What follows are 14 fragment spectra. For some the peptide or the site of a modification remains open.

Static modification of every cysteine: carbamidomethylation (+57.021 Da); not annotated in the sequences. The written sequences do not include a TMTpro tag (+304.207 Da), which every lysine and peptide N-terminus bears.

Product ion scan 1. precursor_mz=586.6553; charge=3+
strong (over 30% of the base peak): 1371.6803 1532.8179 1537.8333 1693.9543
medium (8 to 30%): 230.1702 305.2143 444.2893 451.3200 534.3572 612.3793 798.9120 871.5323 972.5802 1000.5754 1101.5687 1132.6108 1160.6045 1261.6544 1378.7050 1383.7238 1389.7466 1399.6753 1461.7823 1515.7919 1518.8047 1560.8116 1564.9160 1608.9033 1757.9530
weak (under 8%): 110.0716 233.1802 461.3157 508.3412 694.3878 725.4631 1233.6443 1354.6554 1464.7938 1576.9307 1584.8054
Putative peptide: RPALEECM(+15.99)K
Confidence: strong, 90%
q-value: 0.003; From protein: Prothrombin (F2, A0A9F2KTW1); Protein positions: 97-105; Organism: Python bivittatus; Observed mass: 1756.944 Da
Peak assignments: y1 +K at 451.3200, b1 +R at 461.3157, b5 at 871.5323, b6 +E at 1000.5754, b7 +C at 1160.6045, y2-CH4SO at 534.3572, y3-CH4SO at 694.3878, y8-CH4SO at 1233.6443, b3-NH3 at 612.3793, b4-NH3 at 725.4631, a6 at 972.5802, a7 at 1132.6108, p at 1757.9530, whole tag at 305.2143

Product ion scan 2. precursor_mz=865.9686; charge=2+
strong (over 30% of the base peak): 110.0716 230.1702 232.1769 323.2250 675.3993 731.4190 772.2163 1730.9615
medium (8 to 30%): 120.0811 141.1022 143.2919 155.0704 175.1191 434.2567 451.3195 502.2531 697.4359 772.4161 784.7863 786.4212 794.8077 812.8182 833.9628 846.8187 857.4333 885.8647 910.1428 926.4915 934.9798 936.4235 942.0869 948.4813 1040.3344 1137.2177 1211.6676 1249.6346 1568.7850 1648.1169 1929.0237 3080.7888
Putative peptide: unknown
Observed mass: 1729.923 Da

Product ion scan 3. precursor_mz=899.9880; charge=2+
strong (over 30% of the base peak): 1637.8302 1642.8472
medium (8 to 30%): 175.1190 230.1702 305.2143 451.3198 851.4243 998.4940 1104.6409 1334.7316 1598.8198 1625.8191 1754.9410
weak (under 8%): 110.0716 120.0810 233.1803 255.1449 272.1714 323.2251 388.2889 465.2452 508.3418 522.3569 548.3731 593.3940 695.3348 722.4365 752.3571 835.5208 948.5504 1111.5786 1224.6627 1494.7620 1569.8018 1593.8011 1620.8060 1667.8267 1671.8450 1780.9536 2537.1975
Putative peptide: no confident match
Observed mass: 1797.961 Da

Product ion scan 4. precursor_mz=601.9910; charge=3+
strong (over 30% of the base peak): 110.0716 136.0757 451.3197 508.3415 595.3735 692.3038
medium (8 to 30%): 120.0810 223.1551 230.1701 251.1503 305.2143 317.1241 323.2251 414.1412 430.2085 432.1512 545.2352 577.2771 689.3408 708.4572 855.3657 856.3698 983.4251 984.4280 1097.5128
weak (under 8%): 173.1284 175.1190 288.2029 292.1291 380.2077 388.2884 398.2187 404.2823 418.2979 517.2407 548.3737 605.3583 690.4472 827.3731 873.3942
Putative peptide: LACM(+15.99)AETAQGK
Confidence: weak, 55%
Observed mass: 1802.951 Da
Peak assignments: y1 +K at 451.3197, y2 +G at 508.3415, b1 +L at 418.2979, b7 at 1097.5128, whole tag at 305.2143

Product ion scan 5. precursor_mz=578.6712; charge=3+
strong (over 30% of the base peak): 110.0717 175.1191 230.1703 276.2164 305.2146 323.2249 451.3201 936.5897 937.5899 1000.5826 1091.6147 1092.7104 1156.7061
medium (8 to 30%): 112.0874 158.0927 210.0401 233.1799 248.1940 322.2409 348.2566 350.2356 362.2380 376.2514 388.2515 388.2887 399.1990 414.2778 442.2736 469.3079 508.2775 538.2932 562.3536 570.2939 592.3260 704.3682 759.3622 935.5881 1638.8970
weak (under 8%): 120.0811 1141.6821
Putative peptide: unknown
Observed mass: 1732.992 Da

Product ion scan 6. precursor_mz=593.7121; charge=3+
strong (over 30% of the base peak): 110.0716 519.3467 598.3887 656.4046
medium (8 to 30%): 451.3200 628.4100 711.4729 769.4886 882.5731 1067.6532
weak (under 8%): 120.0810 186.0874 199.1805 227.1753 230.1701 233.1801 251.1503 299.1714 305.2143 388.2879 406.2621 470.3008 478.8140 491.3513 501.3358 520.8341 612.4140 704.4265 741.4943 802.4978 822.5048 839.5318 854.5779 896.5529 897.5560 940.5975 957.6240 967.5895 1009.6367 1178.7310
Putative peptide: unknown
Observed mass: 1778.114 Da

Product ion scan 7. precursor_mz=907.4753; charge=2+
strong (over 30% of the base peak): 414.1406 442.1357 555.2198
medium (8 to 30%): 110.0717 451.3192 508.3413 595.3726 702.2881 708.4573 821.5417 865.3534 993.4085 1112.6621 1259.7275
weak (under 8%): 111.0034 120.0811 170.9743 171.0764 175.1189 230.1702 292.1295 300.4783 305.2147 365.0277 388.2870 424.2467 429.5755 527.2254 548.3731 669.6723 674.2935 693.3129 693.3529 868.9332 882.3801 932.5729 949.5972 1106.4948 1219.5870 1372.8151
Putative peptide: no peptide assigned
Observed mass: 1812.936 Da

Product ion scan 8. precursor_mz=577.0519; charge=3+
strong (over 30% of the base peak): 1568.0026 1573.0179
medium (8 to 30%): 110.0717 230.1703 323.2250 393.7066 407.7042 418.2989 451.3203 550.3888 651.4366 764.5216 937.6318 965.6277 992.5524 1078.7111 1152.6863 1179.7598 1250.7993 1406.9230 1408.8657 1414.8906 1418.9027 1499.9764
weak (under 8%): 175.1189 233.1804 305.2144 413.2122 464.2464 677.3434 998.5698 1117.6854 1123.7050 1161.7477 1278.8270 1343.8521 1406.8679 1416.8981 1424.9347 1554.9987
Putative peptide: LKVETVK
Confidence: moderate, 70%
Observed mass: 1728.134 Da
Peak assignments: y1 +K at 451.3203, y2 +V at 550.3888, y3 +T at 651.4366, b1 +L at 418.2989, b4 +KVE at 1078.7111, b5 +T at 1179.7598, b6 +V at 1278.8270, b5-H2O at 1161.7477, whole tag at 305.2144

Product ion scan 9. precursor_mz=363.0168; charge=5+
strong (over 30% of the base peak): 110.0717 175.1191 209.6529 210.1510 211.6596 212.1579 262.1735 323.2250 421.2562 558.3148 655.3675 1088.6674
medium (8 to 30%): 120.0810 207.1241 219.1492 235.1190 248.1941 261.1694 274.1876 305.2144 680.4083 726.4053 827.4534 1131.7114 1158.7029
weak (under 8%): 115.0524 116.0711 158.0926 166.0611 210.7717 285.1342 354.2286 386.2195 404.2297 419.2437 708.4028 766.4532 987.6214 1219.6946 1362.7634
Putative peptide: not identified
Observed mass: 1810.048 Da

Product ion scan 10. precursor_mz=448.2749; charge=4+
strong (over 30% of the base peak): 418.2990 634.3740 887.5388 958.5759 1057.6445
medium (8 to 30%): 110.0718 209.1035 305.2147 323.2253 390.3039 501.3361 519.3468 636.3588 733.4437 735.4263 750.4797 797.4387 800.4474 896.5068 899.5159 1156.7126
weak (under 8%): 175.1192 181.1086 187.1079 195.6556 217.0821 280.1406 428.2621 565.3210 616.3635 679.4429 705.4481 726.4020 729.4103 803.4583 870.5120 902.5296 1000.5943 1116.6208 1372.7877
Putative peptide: unidentified
Observed mass: 1789.070 Da

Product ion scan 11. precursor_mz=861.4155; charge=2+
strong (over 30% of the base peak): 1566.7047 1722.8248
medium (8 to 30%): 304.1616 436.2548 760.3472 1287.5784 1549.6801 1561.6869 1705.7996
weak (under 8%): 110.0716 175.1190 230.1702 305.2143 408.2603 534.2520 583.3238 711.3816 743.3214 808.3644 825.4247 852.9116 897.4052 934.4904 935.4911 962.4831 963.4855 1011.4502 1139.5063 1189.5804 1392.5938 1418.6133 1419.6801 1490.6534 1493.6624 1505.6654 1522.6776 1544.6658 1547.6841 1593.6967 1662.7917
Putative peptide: unidentified
Observed mass: 1720.816 Da

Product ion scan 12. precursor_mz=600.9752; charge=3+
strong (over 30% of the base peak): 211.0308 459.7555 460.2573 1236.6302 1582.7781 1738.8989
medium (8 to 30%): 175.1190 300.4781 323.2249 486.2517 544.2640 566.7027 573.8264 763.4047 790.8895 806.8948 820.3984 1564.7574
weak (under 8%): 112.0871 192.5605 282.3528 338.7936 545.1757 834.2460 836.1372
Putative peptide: unidentified
Observed mass: 1799.904 Da

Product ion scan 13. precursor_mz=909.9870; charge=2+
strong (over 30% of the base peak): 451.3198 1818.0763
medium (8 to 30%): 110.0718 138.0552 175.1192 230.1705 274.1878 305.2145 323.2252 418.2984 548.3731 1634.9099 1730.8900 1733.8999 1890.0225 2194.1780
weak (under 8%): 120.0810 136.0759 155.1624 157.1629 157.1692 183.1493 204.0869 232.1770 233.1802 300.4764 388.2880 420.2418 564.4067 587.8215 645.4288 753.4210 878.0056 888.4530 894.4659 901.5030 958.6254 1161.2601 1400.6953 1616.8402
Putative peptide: unknown
Observed mass: 1817.959 Da

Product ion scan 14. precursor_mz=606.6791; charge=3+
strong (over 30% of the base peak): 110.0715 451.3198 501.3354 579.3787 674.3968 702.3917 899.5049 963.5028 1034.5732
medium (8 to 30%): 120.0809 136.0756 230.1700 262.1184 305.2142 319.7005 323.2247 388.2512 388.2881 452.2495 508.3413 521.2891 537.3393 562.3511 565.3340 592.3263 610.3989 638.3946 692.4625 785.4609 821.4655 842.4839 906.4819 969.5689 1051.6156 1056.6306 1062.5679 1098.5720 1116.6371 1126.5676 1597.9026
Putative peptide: no peptide assigned
Observed mass: 1817.015 Da

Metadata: This sample is of Python bivittatus origin. Enzyme: trypsin. Spectra were acquired on Q Exactive HF-X. Peaks come from MaxQuant's processed lists, in which most multiply charged fragments are given as 1+.